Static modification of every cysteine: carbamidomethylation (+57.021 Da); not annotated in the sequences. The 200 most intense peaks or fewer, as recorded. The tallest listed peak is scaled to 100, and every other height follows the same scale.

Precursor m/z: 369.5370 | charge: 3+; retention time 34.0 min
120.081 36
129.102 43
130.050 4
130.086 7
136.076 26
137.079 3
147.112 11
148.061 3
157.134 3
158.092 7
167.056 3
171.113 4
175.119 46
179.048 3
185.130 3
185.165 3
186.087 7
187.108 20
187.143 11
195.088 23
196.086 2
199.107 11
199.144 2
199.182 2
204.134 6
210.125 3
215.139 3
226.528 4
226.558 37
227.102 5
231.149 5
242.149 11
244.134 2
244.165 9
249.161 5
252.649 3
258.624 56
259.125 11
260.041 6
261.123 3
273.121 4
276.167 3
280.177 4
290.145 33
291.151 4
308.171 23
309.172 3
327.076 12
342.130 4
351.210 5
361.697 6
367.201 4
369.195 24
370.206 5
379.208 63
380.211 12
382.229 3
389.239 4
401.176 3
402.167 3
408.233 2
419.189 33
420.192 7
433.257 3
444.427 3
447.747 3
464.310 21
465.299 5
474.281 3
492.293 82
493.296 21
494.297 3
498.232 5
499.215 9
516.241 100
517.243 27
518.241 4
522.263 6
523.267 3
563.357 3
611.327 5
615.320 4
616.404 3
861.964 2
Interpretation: HGIALVPEDR
Probability: 99%
Mods: none
Elemental formula: C48H79N15O15
Precursor error: +1.0 ppm
Matched intensity: 60%
Cleavages seen: 8 of 9
From protein: Monosaccharide ABC transporter ATP-binding protein, CUT2 family (Ferpe_0156, H9U9W6)
Protein positions: 324-333
Precursor neutral mass: 1105.589 Da
Ions assigned: 157.134 = internal-IA-CO | 158.092 = y1-NH3 | 171.113 = internal-GI | 175.119 = y1 | 185.130 = internal-IA | 195.088 = b2 | 199.107 = internal-PE-CO | 227.102 = internal-PE | 242.149 = internal-GIA | 258.624 = y4(2+) | 259.125 = y4(2+) M+1 | 273.121 = y2-NH3 | 280.177 = a3 | 290.145 = y2 | 291.151 = y2 M+1 | 308.171 = b3 | 309.172 = b3 M+1 | 342.130 = internal-PED | 379.208 = b4 | 380.211 = b4 M+1 | 401.176 = y3-H2O | 419.189 = y3 | 420.192 = y3 M+1 | 474.281 = b5-H2O | 492.293 = b5 | 493.296 = b5 M+1 | 494.297 = b5 M+2 | 498.232 = y4-H2O | 499.215 = y4-NH3 | 516.241 = y4 | 517.243 = y4 M+1

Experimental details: Organism of origin: Fervidobacterium pennivorans DSM 9078. Conditions of this sample: strain: DSM 9078; genome: CP003260. Proteins were digested with trypsin. The instrument used was Orbitrap Exploris 480.